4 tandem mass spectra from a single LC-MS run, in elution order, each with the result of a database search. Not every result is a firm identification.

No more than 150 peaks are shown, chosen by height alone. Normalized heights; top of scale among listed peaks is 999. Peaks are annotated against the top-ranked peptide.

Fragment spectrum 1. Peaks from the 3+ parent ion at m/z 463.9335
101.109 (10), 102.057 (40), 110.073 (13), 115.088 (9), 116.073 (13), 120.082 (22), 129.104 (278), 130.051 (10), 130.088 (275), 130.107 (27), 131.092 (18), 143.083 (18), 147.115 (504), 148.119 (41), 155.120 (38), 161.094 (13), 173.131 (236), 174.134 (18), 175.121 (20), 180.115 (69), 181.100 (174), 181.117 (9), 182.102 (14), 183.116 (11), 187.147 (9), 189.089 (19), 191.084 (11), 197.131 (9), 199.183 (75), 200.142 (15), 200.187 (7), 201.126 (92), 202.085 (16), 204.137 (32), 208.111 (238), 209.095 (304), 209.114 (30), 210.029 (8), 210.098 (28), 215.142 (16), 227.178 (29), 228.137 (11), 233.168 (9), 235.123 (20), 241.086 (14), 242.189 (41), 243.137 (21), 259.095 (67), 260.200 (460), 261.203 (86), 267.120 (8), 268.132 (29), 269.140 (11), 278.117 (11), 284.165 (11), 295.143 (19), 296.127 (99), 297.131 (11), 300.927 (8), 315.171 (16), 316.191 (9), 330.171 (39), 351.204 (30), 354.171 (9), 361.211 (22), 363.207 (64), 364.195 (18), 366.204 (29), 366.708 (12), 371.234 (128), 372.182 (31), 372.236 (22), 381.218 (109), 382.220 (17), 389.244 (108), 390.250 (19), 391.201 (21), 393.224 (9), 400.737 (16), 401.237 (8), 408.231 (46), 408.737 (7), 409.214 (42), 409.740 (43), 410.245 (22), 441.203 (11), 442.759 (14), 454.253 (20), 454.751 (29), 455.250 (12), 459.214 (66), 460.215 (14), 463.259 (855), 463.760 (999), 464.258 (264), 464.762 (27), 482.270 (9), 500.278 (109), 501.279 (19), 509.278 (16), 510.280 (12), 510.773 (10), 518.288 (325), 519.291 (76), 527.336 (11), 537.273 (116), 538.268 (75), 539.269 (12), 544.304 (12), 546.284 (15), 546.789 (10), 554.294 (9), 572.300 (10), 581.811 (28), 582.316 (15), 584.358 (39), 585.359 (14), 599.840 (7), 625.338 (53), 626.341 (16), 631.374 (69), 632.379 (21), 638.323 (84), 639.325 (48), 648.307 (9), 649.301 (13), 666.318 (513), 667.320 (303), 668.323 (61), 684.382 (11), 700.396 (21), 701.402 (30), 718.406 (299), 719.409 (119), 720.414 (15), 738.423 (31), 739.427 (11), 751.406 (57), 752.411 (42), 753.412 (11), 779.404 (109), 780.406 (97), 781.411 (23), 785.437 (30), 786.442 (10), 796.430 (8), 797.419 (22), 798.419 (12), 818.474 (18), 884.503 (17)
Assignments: 110.07 (immonium H) | 175.12 (y1) | 199.18 (a2) | 200.19 (a2+i) | 227.18 (b2) | 361.21 (y7^2) | 409.74 (y8^2) | 410.25 (y8^2+i) | 510.77 (y10^2) | 527.34 (y5) | 546.28 (y11^2) | 546.79 (y11^2+i) | 581.81 (y12^2) | 582.32 (y12^2+i) | 584.36 (y6) | 585.36 (y6+i) | 818.47 (y8)
Possible identities:
  LLAASDPHGPAALR with an M+1 precursor [75%]

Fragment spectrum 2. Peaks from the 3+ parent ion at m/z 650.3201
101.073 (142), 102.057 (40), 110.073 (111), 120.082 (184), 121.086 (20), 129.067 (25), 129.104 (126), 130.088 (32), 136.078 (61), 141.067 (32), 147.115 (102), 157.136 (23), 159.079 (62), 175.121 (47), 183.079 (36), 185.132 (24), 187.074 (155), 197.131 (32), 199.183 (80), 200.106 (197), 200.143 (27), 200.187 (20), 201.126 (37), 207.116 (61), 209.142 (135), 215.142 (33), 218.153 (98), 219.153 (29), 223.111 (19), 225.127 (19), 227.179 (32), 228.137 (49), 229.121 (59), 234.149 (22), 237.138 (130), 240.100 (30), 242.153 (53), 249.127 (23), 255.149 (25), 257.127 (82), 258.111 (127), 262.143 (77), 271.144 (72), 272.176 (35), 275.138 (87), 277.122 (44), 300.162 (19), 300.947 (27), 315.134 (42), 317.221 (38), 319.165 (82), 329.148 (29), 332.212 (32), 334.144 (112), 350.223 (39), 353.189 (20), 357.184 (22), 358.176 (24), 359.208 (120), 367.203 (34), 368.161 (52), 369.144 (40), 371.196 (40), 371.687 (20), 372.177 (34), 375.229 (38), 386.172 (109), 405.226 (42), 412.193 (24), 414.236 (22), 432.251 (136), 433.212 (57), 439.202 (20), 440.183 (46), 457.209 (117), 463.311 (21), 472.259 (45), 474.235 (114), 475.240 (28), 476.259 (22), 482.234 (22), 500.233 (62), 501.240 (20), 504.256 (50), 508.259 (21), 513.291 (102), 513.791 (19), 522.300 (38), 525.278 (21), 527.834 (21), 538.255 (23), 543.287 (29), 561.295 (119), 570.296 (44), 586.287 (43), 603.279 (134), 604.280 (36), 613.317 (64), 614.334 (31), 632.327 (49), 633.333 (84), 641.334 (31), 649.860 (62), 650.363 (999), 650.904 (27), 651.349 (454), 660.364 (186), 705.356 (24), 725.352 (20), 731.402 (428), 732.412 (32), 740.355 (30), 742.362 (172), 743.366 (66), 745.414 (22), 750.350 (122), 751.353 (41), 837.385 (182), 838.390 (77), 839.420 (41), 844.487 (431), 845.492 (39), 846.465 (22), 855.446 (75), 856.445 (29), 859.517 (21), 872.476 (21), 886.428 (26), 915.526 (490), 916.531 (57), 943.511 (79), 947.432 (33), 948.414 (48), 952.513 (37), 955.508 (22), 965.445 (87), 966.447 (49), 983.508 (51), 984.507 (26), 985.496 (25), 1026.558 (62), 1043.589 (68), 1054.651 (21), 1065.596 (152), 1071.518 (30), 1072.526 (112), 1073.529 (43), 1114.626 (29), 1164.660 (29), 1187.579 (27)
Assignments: 101.07 (immonium Q) | 102.06 (immonium E) | 110.07 (immonium H) | 120.08 (immonium F) | 121.09 (immonium F+i) | 175.12 (y1) | 207.12 (a2) | 255.15 (y2-NH3) | 272.18 (y2) | 353.19 (QLE-H2O internal) | 359.21 (y3) | 371.20 (QLE internal) | 371.69 (b6^2) | 457.21 (y4-NH3) | 474.24 (y4) | 475.24 (y4+i) | 500.23 (b4) | 501.24 (b4+i) | 508.26 (HQLE internal) | 538.26 (y9-H2O^2) | 603.28 (y5) | 604.28 (y5+i) | 613.32 (b5) | 742.36 (b6) | 743.37 (b6+i) | 750.35 (y6) | 751.35 (y6+i) | 837.39 (y7) | 838.39 (y7+i) | 855.45 (b7) | 856.45 (b7+i) | 947.43 (y8-H2O) | 948.41 (y8-NH3) | 955.51 (a8) | 965.45 (y8) | 966.45 (y8+i) | 983.51 (b8) | 984.51 (b8+i)
Possible identities:
  SFHQLELQQSFEDSPR with an M+1 precursor [99%]

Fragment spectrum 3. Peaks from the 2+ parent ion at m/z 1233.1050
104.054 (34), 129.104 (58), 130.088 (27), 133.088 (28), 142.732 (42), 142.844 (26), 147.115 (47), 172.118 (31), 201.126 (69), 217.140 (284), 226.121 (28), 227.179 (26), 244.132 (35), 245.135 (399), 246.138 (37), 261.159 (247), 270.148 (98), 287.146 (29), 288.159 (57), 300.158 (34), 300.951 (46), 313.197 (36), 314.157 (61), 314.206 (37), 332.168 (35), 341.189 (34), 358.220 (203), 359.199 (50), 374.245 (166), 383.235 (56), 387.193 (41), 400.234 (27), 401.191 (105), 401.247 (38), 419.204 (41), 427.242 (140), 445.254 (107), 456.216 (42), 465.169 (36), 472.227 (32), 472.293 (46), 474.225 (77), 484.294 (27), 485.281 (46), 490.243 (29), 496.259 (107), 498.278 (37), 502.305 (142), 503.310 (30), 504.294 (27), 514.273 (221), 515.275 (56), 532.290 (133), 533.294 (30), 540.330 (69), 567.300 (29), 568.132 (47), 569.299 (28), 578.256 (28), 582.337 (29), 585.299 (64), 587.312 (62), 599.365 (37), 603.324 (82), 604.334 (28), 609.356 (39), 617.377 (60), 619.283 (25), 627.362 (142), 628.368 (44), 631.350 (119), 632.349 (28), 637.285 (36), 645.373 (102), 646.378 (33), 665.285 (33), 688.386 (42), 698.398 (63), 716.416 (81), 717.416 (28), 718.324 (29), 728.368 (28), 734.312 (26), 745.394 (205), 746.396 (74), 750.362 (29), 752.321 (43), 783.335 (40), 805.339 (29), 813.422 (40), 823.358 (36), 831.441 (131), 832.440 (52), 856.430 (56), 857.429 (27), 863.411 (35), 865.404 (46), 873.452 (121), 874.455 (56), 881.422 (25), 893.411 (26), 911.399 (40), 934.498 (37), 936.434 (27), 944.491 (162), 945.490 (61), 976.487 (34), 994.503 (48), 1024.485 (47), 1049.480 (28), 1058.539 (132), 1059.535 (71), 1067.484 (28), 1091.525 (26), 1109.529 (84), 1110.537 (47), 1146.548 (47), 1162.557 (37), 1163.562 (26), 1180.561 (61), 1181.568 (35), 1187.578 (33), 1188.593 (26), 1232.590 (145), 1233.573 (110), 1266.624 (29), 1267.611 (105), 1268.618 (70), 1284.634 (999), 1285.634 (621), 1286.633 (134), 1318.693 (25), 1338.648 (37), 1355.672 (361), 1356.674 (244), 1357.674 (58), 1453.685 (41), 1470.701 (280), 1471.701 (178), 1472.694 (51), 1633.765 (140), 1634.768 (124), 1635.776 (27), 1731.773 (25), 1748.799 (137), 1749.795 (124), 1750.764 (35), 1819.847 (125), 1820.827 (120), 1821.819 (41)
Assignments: 104.05 (immonium M) | 129.10 (y1-H2O) | 130.09 (y1-NH3) | 147.12 (y1) | 201.13 (LS internal) | 217.14 (a2) | 227.18 (IL internal) | 244.13 (y2-NH3) | 245.14 (b2) | 246.14 (b2+i) | 261.16 (y2) | 270.15 (LSS-H2O internal) | 288.16 (LSS internal) | 300.16 (LAD internal) | 358.22 (b3) | 359.20 (SSLA internal) | 374.25 (y3) | 387.19 (SLAD internal) | 401.25 (ILSS internal) | 427.24 (b4-H2O) | 445.25 (b4) | 465.17 (ADYD internal) | 484.29 (y4-H2O) | 485.28 (y4-NH3) | 502.31 (y4) | 503.31 (y4+i) | 504.29 (a5) | 514.27 (b5-H2O) | 515.28 (b5-H2O+i) | 532.29 (b5) | 533.29 (b5+i) | 617.38 (a6) | 627.36 (b6-H2O) | 628.37 (b6-H2O+i) | 631.35 (y5) | 632.35 (y5+i) | 645.37 (b6) | 646.38 (b6+i) | 698.40 (b7-H2O) | 716.42 (b7) | 717.42 (b7+i) | 728.37 (y6-NH3) | 745.39 (y6) | 746.40 (y6+i) | 813.42 (b8-H2O) | 831.44 (b8) | 832.44 (b8+i) | 856.43 (y7-NH3) | 857.43 (y7-NH3+i) | 873.45 (y7) | 874.46 (y7+i) | 944.49 (y8) | 945.49 (y8+i) | 976.49 (b9-H2O) | 994.50 (b9) | 1058.54 (y9) | 1059.54 (y9+i) | 1091.53 (b10-H2O) | 1109.53 (b10) | 1110.54 (b10+i) | 1162.56 (b11-H2O) | 1163.56 (b11-H2O+i) | 1180.56 (b11) | 1181.57 (b11+i) | 1187.58 (y10) | 1266.62 (y11-H2O) | 1267.61 (y11-NH3) | 1268.62 (y11-NH3+i) | 1284.63 (y11) | 1285.63 (y11+i) | 1286.63 (y11+2i) | 1338.65 (y12-NH3) | 1355.67 (y12) | 1356.67 (y12+i) | 1357.67 (y12+2i) | 1453.69 (y13-NH3) | 1470.70 (y13) | 1471.70 (y13+i) | 1472.69 (y13+2i) | 1633.77 (y14) | 1634.77 (y14+i) | 1635.78 (y14+2i) | 1731.77 (y15-NH3) | 1748.80 (y15) | 1749.80 (y15+i) | 1819.85 (y16)
Possible identities:
  MILSSLADYDAPENAQNEQLNK with an M+1 precursor [99%]

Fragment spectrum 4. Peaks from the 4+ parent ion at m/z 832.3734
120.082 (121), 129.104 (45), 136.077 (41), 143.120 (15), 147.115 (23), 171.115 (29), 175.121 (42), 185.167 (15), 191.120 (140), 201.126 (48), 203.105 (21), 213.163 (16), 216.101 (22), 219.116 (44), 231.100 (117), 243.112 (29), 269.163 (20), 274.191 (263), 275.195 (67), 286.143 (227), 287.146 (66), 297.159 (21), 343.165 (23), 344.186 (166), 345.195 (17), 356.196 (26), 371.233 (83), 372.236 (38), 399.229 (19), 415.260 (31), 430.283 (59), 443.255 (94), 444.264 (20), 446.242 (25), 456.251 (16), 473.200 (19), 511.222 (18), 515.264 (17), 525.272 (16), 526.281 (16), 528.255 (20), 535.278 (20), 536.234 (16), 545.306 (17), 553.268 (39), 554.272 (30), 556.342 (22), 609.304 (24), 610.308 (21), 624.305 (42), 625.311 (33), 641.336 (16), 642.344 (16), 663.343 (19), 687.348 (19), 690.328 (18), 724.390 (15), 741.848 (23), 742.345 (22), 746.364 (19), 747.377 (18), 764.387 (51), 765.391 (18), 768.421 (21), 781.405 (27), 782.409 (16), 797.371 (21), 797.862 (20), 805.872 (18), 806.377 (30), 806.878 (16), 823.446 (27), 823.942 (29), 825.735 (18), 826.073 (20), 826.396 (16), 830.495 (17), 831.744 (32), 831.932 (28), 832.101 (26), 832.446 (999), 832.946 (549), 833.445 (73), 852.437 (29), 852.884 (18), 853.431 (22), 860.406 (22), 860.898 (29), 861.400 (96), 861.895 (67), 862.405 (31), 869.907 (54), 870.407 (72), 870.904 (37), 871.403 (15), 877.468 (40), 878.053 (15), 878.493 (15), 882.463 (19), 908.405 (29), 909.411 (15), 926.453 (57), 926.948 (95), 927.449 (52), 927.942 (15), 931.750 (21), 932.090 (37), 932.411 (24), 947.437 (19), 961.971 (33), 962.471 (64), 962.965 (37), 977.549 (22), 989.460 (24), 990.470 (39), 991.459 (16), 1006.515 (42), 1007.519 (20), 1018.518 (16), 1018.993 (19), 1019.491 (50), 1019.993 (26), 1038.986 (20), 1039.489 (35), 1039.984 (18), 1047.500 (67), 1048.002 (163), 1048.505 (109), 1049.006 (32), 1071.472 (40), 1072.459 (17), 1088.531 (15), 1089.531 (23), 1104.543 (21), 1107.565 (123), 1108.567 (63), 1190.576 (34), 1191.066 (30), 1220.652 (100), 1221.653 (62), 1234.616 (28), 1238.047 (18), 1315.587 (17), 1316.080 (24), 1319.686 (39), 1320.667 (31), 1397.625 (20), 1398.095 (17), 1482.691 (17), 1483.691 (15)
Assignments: 120.08 (immonium F) | 129.10 (y1-H2O) | 136.08 (immonium Y) | 147.12 (y1) | 191.12 (a2) | 219.12 (b2) | 515.26 (b6-H2O) | 536.23 (y8^2) | 553.27 (y4) | 690.33 (y5) | 797.37 (b16^2) | 852.44 (b9) | 908.41 (y7) | 909.41 (y7+i) | 1071.47 (y8)
Possible identities:
  AFGGTVYGVN(deam)TTGHMVDGFDEVYSMHDYQK [50%]
  AFGGTVYGVNTTGHMVDGFDEVYSMHDYQK with an M+1 precursor [40%]
Deamidation and a 13C precursor both add about 1 Da.

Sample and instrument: Recorded for this sample: material: bacterial cells; medium: meat simulation medium; time: exponential growth phase. Digestion of the proteins employed trypsin. The mass spectrometer used was Q Exactive HF-X, with HCD as the fragmentation method.